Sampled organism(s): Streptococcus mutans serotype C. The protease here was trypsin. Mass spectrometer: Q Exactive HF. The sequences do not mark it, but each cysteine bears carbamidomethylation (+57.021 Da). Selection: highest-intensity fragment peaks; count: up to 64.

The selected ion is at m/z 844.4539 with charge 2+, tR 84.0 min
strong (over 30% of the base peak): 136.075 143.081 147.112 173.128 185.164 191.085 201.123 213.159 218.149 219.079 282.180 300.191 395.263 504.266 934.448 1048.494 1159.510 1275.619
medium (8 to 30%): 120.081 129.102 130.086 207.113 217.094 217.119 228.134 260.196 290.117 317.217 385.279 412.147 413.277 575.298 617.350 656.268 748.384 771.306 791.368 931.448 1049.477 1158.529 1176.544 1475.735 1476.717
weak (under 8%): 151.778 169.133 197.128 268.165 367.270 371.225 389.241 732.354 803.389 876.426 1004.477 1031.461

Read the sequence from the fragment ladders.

The precursor sits at m/z 844.4539 with charge 2+, so the neutral mass is 1686.893 Da.

From a start of water plus a proton (19.018), the y ions read from the C-terminal end:
y1 147.112: +128.094 = K
y2 260.196: +113.084 = L/I
y3 389.241: +129.045 = E
y4 504.266: +115.025 = maybe D
y5 617.350: +113.084 = L/I
y6 748.384: +131.034 = M
y(n) 934.448: +186.064 = a gap (could be W, or A + D, or E + G, in either order)
y(n) 1048.494: +114.046 = N
y(n) 1176.544: +128.050 = Q
y(n) 1275.619: +99.075 = V
y(n) 1475.735: +200.116 = a gap (could be L/I + S, or T + V, in either order)
Last y ion to whole peptide (MH+): 212.17 = a gap (could be L/I + V, in either order)

b series, reading in from the N-terminus, initial value a proton (1.007):
b2 213.159: +212.152 = a gap (could be L/I + V, in either order)
b3 300.191: +87.032 = S
b4 413.277: +113.086 = L/I

Combined: [212.152]SLVQN[186.064]ML[115.025]ELK. These steps give only the mass of each gap. L = Leu or Ile.

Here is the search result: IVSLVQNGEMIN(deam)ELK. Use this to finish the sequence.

Gap 212.152 -> IV (212.152)
Gap 186.064 -> GE (186.064)
Gap 115.025 -> N(deam) (115.027)
Its calculated mass is 1686.886 Da, and the precursor gives 1686.893.

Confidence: confident
Peak labels: y1-18 (129.102), y1-17 (130.086), y1 (147.112), SL-28 internal (173.128), a2 (185.164), SL internal (201.123), b2 (213.159), VQ internal (228.134), y2 (260.196), b3-18 (282.180), b3 (300.191), y3-18 (371.225), a4 (385.279), y3 (389.241), b4-18 (395.263), b4 (413.277), y4 (504.266), y5 (617.350), y6 (748.384), y8 (934.448), y9-17 (1031.461), y9 (1048.494), y10-18 (1158.529), y10-17 (1159.510), y10 (1176.544), y11 (1275.619), y13 (1475.735)